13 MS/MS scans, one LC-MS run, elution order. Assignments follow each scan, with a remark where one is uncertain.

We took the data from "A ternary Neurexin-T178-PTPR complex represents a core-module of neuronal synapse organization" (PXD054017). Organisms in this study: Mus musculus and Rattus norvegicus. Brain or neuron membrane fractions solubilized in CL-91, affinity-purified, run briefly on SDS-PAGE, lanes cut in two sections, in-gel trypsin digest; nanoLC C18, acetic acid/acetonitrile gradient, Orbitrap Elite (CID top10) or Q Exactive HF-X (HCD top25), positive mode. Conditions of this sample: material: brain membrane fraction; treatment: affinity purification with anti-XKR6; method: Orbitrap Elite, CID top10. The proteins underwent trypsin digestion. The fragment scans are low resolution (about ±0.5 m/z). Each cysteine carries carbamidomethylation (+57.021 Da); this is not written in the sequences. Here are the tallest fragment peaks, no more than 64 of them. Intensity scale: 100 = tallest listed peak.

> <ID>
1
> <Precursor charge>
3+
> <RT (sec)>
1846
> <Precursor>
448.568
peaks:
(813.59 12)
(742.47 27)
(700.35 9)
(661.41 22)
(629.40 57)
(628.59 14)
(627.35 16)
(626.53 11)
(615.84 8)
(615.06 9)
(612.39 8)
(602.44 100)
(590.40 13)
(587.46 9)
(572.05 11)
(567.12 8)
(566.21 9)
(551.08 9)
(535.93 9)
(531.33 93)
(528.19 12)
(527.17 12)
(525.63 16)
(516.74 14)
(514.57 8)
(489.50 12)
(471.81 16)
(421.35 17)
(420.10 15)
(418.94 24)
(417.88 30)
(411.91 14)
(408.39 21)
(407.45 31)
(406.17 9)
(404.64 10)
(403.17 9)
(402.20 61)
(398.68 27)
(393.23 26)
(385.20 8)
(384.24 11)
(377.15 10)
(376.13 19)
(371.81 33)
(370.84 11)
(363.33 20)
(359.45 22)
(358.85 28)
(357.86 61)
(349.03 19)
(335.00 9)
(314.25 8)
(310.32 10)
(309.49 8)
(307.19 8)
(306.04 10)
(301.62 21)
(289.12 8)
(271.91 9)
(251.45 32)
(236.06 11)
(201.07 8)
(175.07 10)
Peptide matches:
* NT(+27.99)KQEIAEINR 0.65
* (+27.99)-NTKQEIAEINR 0.20
Localization is not certain.
Matched peaks under the best match: {"602.44": "y5", "531.33": "y4", "402.20": "y3", "629.40": "b5", "371.81": "b6(2+)", "407.45": "b7(2+)", "742.47": "b6", "471.81": "b8(2+)", "403.17": "y3 isotope", "551.08": "y9(2+)", "289.12": "y2"}

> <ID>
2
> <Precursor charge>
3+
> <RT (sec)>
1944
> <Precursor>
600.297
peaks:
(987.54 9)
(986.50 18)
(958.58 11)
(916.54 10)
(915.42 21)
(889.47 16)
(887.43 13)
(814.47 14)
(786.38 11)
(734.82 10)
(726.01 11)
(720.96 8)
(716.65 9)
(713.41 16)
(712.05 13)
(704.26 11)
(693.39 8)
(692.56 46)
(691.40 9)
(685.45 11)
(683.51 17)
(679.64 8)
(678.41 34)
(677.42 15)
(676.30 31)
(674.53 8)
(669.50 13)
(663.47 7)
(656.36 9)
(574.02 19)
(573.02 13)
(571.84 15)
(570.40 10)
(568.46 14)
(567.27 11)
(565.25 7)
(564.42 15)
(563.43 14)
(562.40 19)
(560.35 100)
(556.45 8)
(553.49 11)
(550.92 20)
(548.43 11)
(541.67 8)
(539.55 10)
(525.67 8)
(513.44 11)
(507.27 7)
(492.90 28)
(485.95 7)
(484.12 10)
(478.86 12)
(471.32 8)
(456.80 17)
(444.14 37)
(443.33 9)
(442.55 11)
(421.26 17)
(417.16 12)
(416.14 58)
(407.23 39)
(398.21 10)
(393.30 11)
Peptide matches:
* GRSDPYHATTGPLS(+27.99)PSK 0.40
* GRSDPYHATTGPLSPS(+27.99)K 0.30
* GRSDPYHAT(+27.99)TGPLSPSK 0.10
Localization is not certain.
Matched peaks under the best match: {"416.14": "b4", "692.56": "y13(2+)", "407.23": "b7(2+)", "676.30": "b6", "915.42": "y9", "562.40": "y11(2+)", "986.50": "y10", "713.41": "y7", "814.47": "y8", "417.16": "b4 isotope", "916.54": "y9 isotope", "398.21": "b4-H2O", "734.82": "b14(2+)", "987.54": "y10 isotope", "656.36": "y6"}

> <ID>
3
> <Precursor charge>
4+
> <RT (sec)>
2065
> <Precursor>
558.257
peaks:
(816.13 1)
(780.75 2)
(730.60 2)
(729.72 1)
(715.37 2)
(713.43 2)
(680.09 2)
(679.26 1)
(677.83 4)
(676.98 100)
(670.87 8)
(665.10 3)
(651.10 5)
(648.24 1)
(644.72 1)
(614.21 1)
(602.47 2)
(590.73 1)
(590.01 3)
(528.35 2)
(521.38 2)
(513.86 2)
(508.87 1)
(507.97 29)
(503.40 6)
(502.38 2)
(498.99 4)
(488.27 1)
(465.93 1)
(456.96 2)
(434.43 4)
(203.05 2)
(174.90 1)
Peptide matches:
* SDPYHATTGPLSPSKDCGS(+27.99)PK 0.30
* SDPYHATTGPLSPS(+27.99)KDCGSPK 0.30
* SDPYHATTGPLS(+27.99)PSKDCGSPK 0.15
Localization is not certain.
Matched peaks under the best match: {"676.98": "y19(3+)", "507.97": "b15-H2O(3+)", "651.10": "y12(2+)", "434.43": "y12(3+)", "590.01": "y17(3+)", "502.38": "y9(2+)", "203.05": "b2"}

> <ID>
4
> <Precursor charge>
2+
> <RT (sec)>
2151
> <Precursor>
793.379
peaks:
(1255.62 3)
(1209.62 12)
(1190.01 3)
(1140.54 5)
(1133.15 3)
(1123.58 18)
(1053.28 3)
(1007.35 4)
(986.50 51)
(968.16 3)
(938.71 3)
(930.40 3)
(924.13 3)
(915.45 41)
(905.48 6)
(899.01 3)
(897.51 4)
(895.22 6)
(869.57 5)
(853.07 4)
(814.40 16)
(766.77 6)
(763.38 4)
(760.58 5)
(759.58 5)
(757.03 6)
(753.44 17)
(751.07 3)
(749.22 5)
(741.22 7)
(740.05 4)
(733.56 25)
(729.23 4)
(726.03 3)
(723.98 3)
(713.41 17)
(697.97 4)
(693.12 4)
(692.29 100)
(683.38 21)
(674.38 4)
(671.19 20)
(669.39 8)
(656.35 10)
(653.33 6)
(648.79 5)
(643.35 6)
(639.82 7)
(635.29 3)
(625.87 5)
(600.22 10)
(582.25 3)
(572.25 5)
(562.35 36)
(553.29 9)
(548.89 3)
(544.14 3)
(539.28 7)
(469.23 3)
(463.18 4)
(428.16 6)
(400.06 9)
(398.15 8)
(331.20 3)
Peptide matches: not identified

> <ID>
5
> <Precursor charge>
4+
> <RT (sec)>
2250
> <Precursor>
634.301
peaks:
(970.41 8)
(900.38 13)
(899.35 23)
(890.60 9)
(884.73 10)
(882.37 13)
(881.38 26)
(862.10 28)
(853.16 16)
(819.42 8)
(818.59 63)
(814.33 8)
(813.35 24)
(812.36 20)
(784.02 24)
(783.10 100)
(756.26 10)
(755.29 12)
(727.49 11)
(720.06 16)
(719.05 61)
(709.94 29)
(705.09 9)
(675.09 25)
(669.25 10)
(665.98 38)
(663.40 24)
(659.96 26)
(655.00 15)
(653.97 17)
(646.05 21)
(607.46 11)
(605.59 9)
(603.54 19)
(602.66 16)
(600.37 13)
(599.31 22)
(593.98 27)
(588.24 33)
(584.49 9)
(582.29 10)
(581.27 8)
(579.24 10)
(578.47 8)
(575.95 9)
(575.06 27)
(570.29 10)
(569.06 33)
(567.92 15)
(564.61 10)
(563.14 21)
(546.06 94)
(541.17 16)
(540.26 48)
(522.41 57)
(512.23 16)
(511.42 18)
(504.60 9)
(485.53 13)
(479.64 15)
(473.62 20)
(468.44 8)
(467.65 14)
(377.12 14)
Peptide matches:
* RLLEGEDAHLSSQQASGQSYS(+27.99)SR 0.40
* RLLEGEDAHLSSQQASGQSYSS(+27.99)R 0.40
Localization is not certain.
Matched peaks under the best match: {"783.10": "b14(2+)", "546.06": "b15(3+)", "818.59": "b15(2+)", "719.05": "b13(2+)", "522.41": "b14(3+)", "540.26": "y4", "665.98": "b19(3+)", "862.10": "b16(2+)", "881.38": "y8-H2O or b17-H2O(2+)", "813.35": "b7", "899.35": "y8", "812.36": "y7", "511.42": "b9(2+)", "541.17": "y4 isotope", "567.92": "b10(2+)", "377.12": "y3", "900.38": "y8 isotope", "755.29": "y6", "890.60": "b17(2+)", "970.41": "y9", "814.33": "b7 isotope"}

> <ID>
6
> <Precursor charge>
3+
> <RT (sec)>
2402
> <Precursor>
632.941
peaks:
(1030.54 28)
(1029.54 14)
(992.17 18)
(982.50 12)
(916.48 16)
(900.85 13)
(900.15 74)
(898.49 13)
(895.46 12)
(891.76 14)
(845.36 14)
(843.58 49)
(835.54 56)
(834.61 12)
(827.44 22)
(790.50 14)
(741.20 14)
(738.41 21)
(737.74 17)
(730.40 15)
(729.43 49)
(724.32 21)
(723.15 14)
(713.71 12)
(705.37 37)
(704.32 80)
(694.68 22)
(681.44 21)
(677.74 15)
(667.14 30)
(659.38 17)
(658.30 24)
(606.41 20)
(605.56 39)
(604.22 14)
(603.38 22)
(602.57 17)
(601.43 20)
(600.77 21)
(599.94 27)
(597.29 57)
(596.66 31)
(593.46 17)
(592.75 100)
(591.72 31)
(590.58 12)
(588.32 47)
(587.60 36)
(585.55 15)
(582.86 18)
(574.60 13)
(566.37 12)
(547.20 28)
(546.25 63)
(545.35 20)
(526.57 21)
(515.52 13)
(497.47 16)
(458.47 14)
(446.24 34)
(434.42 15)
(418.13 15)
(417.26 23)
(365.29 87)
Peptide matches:
* QASEQN(+0.98)WANYSAEQNR 0.45
* Q(+0.98)ASEQNWANYSAEQNR 0.20
* QASEQ(+0.98)NWANYSAEQNR 0.15
* QASEQNWAN(+0.98)YSAEQNR 0.10
Localization is not certain.
Matched peaks under the best match: {"704.32": "y6", "546.25": "y4", "597.29": "b10(2+)", "588.32": "b10-H2O(2+)", "705.37": "y6 isotope", "1030.54": "b9", "547.20": "y4 isotope", "417.26": "y3", "827.44": "b7-H2O", "916.48": "b8", "434.42": "y7(2+)", "741.20": "y12(2+) or b13(2+)", "845.36": "b7"}

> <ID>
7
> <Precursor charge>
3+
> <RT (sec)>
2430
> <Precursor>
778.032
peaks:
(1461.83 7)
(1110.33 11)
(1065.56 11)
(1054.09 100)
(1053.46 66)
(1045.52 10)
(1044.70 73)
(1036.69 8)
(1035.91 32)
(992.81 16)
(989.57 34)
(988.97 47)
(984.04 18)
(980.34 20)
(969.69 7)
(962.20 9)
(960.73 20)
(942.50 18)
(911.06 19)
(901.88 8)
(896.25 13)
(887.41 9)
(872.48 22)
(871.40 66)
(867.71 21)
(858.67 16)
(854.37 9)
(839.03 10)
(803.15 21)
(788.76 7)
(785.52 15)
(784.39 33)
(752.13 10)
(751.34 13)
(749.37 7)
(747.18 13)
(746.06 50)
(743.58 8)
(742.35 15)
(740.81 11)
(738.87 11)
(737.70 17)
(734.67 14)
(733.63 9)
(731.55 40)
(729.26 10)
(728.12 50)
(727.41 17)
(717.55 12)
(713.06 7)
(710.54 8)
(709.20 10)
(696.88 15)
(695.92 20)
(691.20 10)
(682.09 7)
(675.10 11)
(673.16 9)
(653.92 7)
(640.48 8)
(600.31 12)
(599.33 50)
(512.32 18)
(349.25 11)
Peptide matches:
* LLEGEDAHLSS(-18.01)QQASGQSYSSR 0.60
* LLEGEDAHLS(-18.01)SQQASGQSYSSR 0.15
* LLEGED(-18.01)AHLSSQQASGQSYSSR 0.10
Localization is not certain.
Species: Homo sapiens
Matched peaks under the best match: {"1044.70": "y20-H2O(2+)", "1053.46": "y20(2+)", "871.40": "y8", "599.33": "y5", "988.97": "y19(2+)", "731.55": "b14(2+)", "784.39": "y7", "1035.91": "b20(2+)", "872.48": "y8 isotope", "803.15": "y15(2+)", "867.71": "b17(2+)", "695.92": "b13(2+)", "960.73": "y18(2+)", "911.06": "b18(2+)", "942.50": "y9", "512.32": "y4", "727.41": "y6", "858.67": "b17-H2O(2+)", "992.81": "b19(2+)", "785.52": "y7 isotope", "896.25": "y17(2+)", "600.31": "y5 isotope", "1065.56": "b10", "349.25": "y3", "1110.33": "y21(2+)", "854.37": "y8-NH3", "1461.83": "b14"}

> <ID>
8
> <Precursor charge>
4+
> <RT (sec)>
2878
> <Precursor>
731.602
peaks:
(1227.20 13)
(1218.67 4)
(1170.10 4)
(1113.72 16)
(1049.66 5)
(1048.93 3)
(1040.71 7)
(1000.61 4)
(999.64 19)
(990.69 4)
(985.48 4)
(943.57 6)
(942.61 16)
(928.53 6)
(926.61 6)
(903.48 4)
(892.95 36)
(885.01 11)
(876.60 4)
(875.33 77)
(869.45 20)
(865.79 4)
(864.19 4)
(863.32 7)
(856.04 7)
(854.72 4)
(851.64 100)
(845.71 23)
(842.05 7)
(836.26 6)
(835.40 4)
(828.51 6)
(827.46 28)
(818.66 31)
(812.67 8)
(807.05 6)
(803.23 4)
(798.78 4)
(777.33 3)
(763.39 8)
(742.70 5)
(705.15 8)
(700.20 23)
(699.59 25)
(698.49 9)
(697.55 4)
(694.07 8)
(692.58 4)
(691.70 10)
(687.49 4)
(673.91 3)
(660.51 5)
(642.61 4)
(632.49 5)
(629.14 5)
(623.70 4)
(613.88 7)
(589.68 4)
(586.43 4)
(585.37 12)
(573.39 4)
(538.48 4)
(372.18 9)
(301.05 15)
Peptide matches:
* NHKEEMS(+27.99)QLTGQNSGDVNVEINVAPGK 0.25
* NHKEEMSQLT(+27.99)GQNSGDVNVEINVAPGK 0.25
* (+27.99)-NHKEEMSQLTGQNSGDVNVEINVAPGK 0.20
Localization is not certain.
Matched peaks under the best match: {"851.64": "b23(3+)", "875.33": "b24(3+)", "892.95": "b16(2+)", "818.66": "b22(3+)", "827.46": "y8", "700.20": "y14(2+)", "999.64": "b18(2+)", "1113.72": "b20(2+)", "942.61": "b17(2+)", "301.05": "y3", "1227.20": "b22(2+)", "585.37": "y6", "372.18": "y4", "698.49": "y7", "763.39": "b13(2+)", "807.05": "b14(2+)", "828.51": "y8 isotope", "926.61": "y9", "1170.10": "b21(2+)", "586.43": "y6 isotope", "835.40": "b15(2+)", "1048.93": "b19(2+)"}

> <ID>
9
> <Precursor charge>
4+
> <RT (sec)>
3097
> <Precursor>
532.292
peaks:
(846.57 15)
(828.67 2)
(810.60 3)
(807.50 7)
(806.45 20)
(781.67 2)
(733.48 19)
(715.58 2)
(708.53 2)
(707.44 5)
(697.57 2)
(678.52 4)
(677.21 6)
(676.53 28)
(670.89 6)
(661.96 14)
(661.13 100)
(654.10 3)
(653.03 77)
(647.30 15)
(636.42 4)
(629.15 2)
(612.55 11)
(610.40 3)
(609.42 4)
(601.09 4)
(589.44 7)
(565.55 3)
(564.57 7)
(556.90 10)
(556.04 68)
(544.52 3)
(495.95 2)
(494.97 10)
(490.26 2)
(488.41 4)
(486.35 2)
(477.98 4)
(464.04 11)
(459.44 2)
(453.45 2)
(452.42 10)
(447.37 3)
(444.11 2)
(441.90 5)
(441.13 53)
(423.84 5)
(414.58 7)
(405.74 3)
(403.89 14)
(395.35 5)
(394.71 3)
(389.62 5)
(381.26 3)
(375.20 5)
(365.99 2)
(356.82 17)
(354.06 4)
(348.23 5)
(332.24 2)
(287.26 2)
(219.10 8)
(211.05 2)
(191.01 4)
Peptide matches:
* VAAGHELQPLAIVDQRPS(-18.01)SR 0.35
* VAAGHELQPLAIVDQRPSS(-18.01)R 0.35
* VAAGHELQPLAIVD(-18.01)QRPSSR 0.15
Localization is not certain.
Matched peaks under the best match: {"661.13": "y12(2+)", "653.03": "y18(3+)", "556.04": "y10(2+)", "441.13": "y12(3+)", "676.53": "y19(3+)", "806.45": "b8", "356.82": "y6(2+)", "403.89": "b8(2+)", "612.55": "y11(2+)", "464.04": "y8(2+)", "452.42": "b9(2+)", "807.50": "b8 isotope"}

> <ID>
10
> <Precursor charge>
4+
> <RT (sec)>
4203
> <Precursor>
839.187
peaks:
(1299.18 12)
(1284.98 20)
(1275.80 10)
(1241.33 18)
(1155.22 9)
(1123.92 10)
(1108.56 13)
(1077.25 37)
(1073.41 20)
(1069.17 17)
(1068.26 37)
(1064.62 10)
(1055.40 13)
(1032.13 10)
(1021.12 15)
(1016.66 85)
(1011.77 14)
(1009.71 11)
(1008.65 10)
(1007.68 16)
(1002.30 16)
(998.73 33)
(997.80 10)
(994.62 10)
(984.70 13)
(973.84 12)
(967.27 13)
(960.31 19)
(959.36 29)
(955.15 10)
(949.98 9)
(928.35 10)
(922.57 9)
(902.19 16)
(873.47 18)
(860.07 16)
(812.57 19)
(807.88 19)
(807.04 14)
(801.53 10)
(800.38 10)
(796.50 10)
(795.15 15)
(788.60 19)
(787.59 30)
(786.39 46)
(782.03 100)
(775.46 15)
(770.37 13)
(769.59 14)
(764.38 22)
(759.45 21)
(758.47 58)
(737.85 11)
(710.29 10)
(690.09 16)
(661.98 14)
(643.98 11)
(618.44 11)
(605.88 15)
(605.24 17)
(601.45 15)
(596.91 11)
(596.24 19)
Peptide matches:
* IITHPNFNGNTLDNDIM(+15.99)LIKLSSPATLNS(+27.99)R 0.20
* IITHPNFNGNTLDNDIM(+15.99)LIKLSSPAT(+27.99)LNSR 0.15
Localization is not certain.
Matched peaks under the best match: {"1016.66": "y18(2+)", "786.39": "y7", "1068.26": "b19-H2O(2+)", "1077.25": "b19(2+)", "1073.41": "y10", "1241.33": "b22(2+)", "873.47": "y8", "605.24": "b11(2+)", "902.19": "y16(2+)", "661.98": "b12(2+)", "1108.56": "b10", "618.44": "y5"}

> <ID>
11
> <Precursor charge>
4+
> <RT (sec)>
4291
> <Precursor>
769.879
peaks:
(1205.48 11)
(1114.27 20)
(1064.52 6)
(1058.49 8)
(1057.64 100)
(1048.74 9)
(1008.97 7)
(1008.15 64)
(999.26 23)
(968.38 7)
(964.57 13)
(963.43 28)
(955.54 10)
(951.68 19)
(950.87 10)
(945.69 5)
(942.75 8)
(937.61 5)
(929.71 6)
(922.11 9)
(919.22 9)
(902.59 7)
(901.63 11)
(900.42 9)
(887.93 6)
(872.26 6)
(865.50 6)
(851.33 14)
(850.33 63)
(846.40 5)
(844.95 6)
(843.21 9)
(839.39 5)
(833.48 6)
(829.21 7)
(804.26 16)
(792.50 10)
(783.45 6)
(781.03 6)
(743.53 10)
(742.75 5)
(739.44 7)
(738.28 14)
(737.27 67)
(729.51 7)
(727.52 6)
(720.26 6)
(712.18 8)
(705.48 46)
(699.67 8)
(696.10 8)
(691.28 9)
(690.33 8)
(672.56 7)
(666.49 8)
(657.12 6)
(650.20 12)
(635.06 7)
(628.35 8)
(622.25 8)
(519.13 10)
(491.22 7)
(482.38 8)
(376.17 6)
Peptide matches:
* VLYDAEISQIHQSVTDTNVILSMDNS(+27.99)R 0.60
* VLYDAEISQIHQSVTDTNVILS(+27.99)MDNSR 0.25
Localization is not certain.
Species: Homo sapiens
Matched peaks under the best match: {"1057.64": "b19(2+)", "737.27": "y6", "1008.15": "b18(2+)", "850.33": "y7", "963.43": "y8", "1114.27": "b20(2+)", "804.26": "b7", "738.28": "y6 isotope", "851.33": "y7 isotope", "964.57": "y8 isotope", "650.20": "y5", "792.50": "b14(2+)", "519.13": "y4", "950.87": "b17(2+)", "955.54": "y25(3+)", "843.21": "b15(2+)", "900.42": "b16(2+)", "691.28": "b6", "482.38": "y8(2+)", "491.22": "b4", "720.26": "y6-NH3", "376.17": "b3", "742.75": "b13(2+)"}

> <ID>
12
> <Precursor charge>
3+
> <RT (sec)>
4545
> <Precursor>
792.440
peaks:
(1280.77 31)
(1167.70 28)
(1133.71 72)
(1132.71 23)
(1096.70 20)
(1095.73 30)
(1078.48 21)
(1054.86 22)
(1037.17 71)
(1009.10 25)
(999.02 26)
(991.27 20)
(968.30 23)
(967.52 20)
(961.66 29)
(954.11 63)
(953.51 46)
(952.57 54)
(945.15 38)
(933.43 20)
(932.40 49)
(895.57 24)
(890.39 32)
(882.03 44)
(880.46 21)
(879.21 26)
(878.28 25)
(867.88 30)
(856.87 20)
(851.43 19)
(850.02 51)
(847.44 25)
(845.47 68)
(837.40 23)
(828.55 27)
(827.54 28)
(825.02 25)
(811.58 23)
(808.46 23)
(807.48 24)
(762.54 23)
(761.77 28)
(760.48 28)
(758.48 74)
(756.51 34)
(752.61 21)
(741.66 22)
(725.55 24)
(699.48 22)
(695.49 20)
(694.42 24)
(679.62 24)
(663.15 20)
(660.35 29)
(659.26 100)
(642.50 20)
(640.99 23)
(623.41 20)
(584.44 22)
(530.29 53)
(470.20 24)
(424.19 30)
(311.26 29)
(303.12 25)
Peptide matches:
* (+27.99)-LNTIPLFVQLLYSSVENIQR 0.70
* LNT(+27.99)IPLFVQLLYSSVENIQR 0.20
Localization is not certain.
Matched peaks under the best match: {"659.26": "y5", "758.48": "y6", "1037.17": "b18(2+)", "845.47": "y7", "530.29": "y4", "850.02": "b15-H2O(2+)", "932.40": "y8", "1280.77": "b11", "1095.73": "y9", "660.35": "y5 isotope", "827.54": "b7", "1167.70": "b10", "303.12": "y2", "470.20": "b4", "725.55": "y12(2+)", "640.99": "b11(2+)", "584.44": "b10(2+)", "1078.48": "y9-NH3", "1096.70": "y9 isotope", "933.43": "y8 isotope"}

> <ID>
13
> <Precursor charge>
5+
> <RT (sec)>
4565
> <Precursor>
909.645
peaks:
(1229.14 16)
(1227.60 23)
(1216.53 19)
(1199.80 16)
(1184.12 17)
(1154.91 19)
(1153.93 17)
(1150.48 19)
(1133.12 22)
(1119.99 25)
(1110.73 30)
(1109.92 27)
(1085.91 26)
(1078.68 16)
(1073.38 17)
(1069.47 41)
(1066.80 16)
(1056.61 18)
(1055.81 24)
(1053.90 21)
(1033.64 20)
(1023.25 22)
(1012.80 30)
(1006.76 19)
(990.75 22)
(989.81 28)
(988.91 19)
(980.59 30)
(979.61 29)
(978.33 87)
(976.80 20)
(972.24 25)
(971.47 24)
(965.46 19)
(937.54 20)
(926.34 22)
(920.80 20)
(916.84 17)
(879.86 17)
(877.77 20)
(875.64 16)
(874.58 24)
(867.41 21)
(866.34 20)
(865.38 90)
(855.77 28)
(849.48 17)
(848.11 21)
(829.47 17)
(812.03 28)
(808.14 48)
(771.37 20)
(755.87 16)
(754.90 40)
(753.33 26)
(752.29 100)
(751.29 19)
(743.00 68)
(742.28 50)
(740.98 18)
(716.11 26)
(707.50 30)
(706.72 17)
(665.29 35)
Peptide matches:
* LDNLQQEIDFLTALYQAELSQMQTQISETNVILSM(+15.99)DNNR as its M+1 isotope 0.65
* LDNLQQEIDFLTALYQAELSQMQTQ(+0.98)ISETNVILSM(+15.99)DNNR 0.05
* LDNLQQEIDFLTALYQAELSQMQTQISETN(+0.98)VILSM(+15.99)DNNR 0.05
Matched peaks under the best match: {"752.29": "y6", "865.38": "y7", "978.33": "y8", "1069.47": "b9", "754.90": "y13(2+)", "665.29": "y5", "753.33": "y6 isotope", "866.34": "y7 isotope", "1216.53": "b10"}